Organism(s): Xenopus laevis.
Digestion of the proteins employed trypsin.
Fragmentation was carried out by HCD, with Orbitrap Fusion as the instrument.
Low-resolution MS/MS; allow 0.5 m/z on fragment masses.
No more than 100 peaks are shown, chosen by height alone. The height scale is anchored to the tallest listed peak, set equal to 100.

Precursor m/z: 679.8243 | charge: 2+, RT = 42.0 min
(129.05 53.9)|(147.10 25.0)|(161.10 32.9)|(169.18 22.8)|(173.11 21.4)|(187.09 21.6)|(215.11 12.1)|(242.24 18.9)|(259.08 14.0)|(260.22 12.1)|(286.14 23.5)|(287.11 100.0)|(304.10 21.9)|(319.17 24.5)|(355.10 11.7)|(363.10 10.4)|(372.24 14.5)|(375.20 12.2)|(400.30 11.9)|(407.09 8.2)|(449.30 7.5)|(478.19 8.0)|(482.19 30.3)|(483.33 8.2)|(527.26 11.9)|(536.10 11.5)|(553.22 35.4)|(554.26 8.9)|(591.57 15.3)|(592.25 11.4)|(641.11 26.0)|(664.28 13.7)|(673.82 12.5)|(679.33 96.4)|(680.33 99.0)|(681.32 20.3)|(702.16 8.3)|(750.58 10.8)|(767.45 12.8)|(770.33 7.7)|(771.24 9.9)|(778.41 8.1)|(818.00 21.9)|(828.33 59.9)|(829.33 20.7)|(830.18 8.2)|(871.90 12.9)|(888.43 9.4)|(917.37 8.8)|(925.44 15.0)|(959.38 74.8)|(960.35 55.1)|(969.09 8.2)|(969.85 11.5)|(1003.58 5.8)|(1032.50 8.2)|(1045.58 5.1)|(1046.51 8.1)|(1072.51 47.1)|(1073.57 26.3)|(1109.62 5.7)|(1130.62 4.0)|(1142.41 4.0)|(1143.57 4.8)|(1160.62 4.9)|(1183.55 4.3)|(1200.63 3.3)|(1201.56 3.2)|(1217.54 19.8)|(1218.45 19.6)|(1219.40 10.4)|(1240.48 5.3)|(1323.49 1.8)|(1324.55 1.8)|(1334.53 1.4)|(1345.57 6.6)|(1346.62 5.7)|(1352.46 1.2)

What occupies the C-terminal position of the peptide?
K, that is, lysine.

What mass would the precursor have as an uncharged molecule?
1357.634 Da [(m/z − 1.00728) × 2].

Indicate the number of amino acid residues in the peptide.
Residues: 12.

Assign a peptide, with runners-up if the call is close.
TGQIMFQAYGDK
Conf.: secure, 99%
Other candidates: -

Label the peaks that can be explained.
129.05 = y1-18; 147.10 = y1; 259.08 = a3; 287.11 = b3; 319.17 = y3; 372.24 = a4; 400.30 = b4; 482.19 = y4; 483.33 = y4 M+1; 553.22 = y5; 554.26 = y5 M+1; 664.28 = y6-17; 778.41 = a7; 828.33 = y7; 829.33 = y7 M+1; 959.38 = y8; 960.35 = y8 M+1; 1072.51 = y9; 1073.57 = y9 M+1; 1183.55 = y10-17; 1200.63 = y10; 1240.48 = y11-17